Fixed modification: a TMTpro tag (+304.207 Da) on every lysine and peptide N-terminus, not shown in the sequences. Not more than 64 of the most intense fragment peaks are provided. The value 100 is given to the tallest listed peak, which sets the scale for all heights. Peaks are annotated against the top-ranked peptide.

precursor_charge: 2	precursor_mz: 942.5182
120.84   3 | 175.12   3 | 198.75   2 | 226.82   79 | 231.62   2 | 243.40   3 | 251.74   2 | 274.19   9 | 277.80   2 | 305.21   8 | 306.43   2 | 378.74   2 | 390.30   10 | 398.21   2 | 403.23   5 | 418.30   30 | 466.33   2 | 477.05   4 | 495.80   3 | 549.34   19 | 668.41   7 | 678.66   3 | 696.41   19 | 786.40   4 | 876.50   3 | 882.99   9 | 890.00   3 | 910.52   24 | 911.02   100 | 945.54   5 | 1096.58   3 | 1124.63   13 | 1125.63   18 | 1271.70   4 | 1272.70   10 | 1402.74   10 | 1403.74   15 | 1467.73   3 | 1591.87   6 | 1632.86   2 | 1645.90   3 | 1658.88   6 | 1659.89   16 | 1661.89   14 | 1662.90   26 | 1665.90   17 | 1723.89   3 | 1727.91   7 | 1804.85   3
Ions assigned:
m/z 175.12: y(1)
m/z 274.19: y(2)
m/z 403.23: y(3)
m/z 418.30: b(1)
m/z 549.34: b(2)
m/z 696.41: b(3)
m/z 1124.63: y(10)-CH4SO
m/z 1271.70: y(11)-CH4SO
m/z 1402.74: y(12)-CH4SO
m/z 390.30: a(1)
m/z 668.41: a(3)
m/z 910.52: parent-CH4SO^2
m/z 305.21: whole tag
m/z 1125.63: y(10)-CH4SO M+1
m/z 1403.74: y(12)-CH4SO M+1
Sequence: IMFPM(+15.99)IISVEEVR
Estimated confidence: 99%
Elemental formula: C79[13C]7H143N17[15N]2O23S2; Calculated monoisotopic mass: 1883.0221 Da; Matched intensity: 35%; Bond coverage: 6 of 12; Observed mass: 1883.022 Da; Order not fixed by the main ion series: P4-E10

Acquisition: enzyme=trypsin. Data were collected on Orbitrap Fusion Lumos.